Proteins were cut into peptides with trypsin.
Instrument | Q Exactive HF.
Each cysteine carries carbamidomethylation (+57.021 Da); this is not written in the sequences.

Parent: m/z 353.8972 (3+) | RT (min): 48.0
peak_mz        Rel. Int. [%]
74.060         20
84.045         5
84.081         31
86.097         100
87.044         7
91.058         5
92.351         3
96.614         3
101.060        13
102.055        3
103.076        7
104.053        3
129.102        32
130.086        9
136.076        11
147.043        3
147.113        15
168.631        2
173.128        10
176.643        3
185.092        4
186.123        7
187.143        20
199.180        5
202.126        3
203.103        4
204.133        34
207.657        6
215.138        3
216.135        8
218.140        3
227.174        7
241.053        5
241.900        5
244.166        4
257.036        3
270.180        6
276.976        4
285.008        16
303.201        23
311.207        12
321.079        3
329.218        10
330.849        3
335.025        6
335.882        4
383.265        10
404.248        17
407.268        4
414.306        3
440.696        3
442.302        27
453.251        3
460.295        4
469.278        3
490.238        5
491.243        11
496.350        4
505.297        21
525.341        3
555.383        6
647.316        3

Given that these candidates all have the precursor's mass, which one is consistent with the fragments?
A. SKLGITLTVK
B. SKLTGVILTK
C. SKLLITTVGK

C, which is SKLLITTVGK. Matching b and y ions: 4 for A, 4 for B and 10 for C.

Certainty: 0.99
Peaks accounted for:
- 74.060: y(1)++
- 84.081: K-NH3 immonium
- 86.097: L/I immonium
- 129.102: y(1)-H2O
- 130.086: y(1)-NH3
- 147.113: y(1)
- 185.092: internal-TT-H2O
- 186.123: y(2)-H2O
- 187.143: internal-IT-CO
- 199.180: internal-LL-CO
- 203.103: internal-TT
- 204.133: y(2)
- 215.138: internal-IT
- 216.135: b(2)
- 227.174: internal-LL
- 303.201: y(3)
- 311.207: b(3)-H2O
- 329.218: b(3)
- 404.248: y(4)
- 414.306: a(4)
- 442.302: b(4)
- 505.297: y(5)
- 555.383: b(5)